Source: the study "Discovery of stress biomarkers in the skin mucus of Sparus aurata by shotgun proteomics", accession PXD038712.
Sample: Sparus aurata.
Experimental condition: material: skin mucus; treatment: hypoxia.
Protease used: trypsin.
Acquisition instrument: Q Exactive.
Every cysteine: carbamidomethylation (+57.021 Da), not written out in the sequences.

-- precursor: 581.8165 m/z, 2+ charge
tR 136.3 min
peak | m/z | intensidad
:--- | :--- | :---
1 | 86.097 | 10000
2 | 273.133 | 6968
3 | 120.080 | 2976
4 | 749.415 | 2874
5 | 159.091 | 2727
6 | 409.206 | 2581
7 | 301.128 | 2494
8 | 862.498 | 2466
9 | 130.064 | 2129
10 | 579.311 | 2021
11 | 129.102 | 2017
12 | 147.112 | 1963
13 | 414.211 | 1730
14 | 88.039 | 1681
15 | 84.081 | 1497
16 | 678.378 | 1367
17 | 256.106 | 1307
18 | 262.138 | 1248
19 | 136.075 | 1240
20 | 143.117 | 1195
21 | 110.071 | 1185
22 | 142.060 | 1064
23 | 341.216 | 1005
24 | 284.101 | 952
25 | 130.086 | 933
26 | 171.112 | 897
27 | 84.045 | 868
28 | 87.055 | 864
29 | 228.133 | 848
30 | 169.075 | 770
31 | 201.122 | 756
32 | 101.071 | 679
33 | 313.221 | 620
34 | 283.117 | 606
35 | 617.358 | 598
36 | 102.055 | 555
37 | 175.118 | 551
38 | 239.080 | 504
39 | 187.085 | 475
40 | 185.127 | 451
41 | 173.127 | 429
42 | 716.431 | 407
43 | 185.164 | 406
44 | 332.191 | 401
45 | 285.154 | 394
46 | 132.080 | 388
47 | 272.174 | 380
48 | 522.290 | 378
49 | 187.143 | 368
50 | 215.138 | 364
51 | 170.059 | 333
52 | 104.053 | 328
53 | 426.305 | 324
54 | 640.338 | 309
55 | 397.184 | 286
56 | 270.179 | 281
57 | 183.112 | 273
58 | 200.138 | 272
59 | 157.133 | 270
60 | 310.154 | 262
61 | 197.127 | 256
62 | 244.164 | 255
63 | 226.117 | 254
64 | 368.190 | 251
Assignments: {"147.11": "y1", "262.14": "y2", "409.21": "y3", "522.29": "y4", "579.31": "y5", "678.38": "y6", "749.42": "y7", "862.50": "y8", "301.13": "b2", "414.21": "b3", "129.10": "y1-H2O", "130.09": "y1-NH3", "283.12": "b2-H2O", "284.10": "b2-NH3", "397.18": "b3-NH3", "87.06": "a1", "273.13": "a2", "143.12": "int. AV-CO", "157.13": "int. LA-CO", "171.11": "int. AV", "185.13": "int. LA", "228.13": "int. AVG", "270.18": "int. VGI", "341.22": "int. LAVG", "84.08": "immonium K-NH3", "86.10": "immonium L/I", "88.04": "immonium D", "120.08": "immonium F", "159.09": "immonium W"}
Ranking: {"NWLAVGIFDK": "99%"}
Modifications: none
Elemental formula: C56H83N13O14
Calculated monoisotopic mass: 1161.6182 Da
Precursor mass error: +0.2 ppm
Intensity explained: 74%
Bond coverage: 8 of 9
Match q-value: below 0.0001
Source protein: Bryoporin-like (LOC115571286, A0A671XID9)
Location: 106-115
Order not shown by the fragments: N1-W2